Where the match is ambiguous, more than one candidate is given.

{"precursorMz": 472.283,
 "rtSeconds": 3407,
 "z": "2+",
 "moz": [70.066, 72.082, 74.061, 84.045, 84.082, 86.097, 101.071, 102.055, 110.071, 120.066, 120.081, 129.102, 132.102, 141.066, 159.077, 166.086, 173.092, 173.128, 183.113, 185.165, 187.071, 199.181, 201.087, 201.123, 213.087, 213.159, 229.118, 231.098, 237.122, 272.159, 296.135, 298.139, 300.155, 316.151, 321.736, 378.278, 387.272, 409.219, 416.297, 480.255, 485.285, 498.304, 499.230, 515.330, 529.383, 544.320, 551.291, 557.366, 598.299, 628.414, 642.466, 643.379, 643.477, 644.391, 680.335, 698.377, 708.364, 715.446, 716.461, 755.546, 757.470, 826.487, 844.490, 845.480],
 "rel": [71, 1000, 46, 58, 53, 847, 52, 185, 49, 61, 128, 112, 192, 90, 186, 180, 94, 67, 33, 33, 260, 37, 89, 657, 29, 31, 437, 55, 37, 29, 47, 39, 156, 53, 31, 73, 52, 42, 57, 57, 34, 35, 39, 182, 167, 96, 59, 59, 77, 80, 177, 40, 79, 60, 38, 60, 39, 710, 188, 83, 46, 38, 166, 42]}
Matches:
1) VESIQRVL 99%
Chemical formula: C41H74N12O13; Calculated mass: 942.5498 Da; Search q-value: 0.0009; Taxon: Homo sapiens
Ions assigned: 72.082 (imm. V), 84.045 (imm. E-18), 86.097 (imm. L/I), 101.071 (imm. Q), 102.055 (imm. E), 132.102 (y1), 201.123 (a2), 213.159 (y2-18), 229.118 (b2), 298.139 (b3-18), 316.151 (b3), 387.272 (y3), 485.285 (int SIQR), 498.304 (y4-17), 515.330 (y4), 628.414 (y5), 715.446 (y6), 844.490 (y7)

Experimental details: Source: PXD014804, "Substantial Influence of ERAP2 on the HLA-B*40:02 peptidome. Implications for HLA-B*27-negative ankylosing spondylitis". The sample originates from Homo sapiens. The sample: strain: HMy2.C1R transfected with HLA-B*40:02; material: B lymphoblastoid cells; extract: HLA class I-bound peptides (W6/32 immunoaffinity, acid elution). Enzyme: none (no digestion step). Spectra from Q Exactive, fragmentation method HCD.